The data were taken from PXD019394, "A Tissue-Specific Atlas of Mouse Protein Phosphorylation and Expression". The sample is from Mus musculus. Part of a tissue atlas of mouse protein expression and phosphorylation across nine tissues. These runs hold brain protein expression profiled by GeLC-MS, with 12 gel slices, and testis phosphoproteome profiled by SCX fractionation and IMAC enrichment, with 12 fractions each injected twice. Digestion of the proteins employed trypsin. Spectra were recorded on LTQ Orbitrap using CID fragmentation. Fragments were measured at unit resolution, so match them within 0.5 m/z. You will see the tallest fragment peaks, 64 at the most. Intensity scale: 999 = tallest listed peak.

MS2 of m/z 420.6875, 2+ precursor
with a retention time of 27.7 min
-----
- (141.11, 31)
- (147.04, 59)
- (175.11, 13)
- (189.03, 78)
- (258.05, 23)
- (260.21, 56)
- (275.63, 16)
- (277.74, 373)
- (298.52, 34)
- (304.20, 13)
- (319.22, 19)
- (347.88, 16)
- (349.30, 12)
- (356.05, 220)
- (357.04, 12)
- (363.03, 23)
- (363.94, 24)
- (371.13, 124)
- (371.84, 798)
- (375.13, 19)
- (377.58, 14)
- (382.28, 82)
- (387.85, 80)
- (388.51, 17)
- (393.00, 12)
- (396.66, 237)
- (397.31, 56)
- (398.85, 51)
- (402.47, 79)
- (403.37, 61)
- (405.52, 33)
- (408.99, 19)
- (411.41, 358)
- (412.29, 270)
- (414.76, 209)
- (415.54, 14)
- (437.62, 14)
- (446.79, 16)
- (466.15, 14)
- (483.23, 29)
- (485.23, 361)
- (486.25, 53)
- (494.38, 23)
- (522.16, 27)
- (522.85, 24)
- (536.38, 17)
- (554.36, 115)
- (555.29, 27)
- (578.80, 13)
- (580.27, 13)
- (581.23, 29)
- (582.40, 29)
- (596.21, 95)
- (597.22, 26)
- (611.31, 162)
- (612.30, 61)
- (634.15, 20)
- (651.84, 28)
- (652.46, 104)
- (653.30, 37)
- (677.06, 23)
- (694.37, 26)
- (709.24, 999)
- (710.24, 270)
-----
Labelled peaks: [(147.04, "y_1"), (260.21, "y_2"), (485.23, "y_4"), (709.24, "y_6"), (189.03, "b_2"), (356.05, "b_3"), (581.23, "b_5"), (371.13, "y_3-NH3"), (554.36, "y_5-H3PO4"), (277.74, "y_5-H3PO4 2+"), (611.31, "y_6-H3PO4"), (258.05, "b_3-H3PO4"), (483.23, "b_5-H3PO4"), (596.21, "b_6-H3PO4"), (371.84, "parent-H3PO4 2+"), (411.41, "parent-H2O 2+"), (357.04, "b_3 isotope"), (486.25, "y_4 isotope"), (555.29, "y_5-H3PO4 isotope"), (597.22, "b_6-H3PO4 isotope"), (612.30, "y_6-H3PO4 isotope"), (710.24, "y_6 isotope")]
Leading candidate: MGS(ph)PQLK (prob. 0.99)
Elemental formula: C32H58N9O13PS
Calculated monoisotopic mass: 839.3612 Da
Precursor error: -0.9 ppm
Share of listed intensity explained: 70%
Bonds covered: 5 of 6
Species: Mus musculus
Measured neutral mass: 839.360 Da
Order taken from the database: P4-Q5